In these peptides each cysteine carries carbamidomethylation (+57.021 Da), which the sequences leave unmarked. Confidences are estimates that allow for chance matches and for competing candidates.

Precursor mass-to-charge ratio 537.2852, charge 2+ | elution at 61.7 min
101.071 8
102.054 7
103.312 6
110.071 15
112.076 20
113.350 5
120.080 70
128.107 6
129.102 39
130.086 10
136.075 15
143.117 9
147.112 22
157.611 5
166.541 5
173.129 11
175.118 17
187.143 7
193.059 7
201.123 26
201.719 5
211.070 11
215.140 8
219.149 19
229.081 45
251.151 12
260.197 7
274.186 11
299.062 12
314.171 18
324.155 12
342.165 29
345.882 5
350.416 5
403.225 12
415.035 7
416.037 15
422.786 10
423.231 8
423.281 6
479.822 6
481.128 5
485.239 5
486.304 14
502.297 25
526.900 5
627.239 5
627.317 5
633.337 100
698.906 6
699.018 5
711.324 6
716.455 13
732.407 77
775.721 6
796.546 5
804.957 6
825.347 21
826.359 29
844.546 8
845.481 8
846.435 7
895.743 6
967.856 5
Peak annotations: 633.337 -> y5, 732.407 -> y6, 229.081 -> b2, 342.165 -> b3, 502.297 -> y4, 314.171 -> a3, 175.118 -> y1, 403.225 -> y3, 324.155 -> b3-H2O, 211.070 -> b2-H2O, 274.186 -> y2, 845.481 -> y7, 102.054 -> immonium E
Sequence: [Acetyl]-EGLVMVEVR [high, 99%]
Molecular formula: C46H80N12O15S | Error: -2.6 ppm | Cleavages seen: 7 of 8 | Protein: Staphylococcal nuclease domain-containing protein 1 (SND1, Q7KZF4) | Residues: 858-866 | Organism: Homo sapiens | Neutral mass: 1072.556 Da

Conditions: The sample is from Homo sapiens. Proteins were cut into peptides with trypsin. Fragmentation: HCD.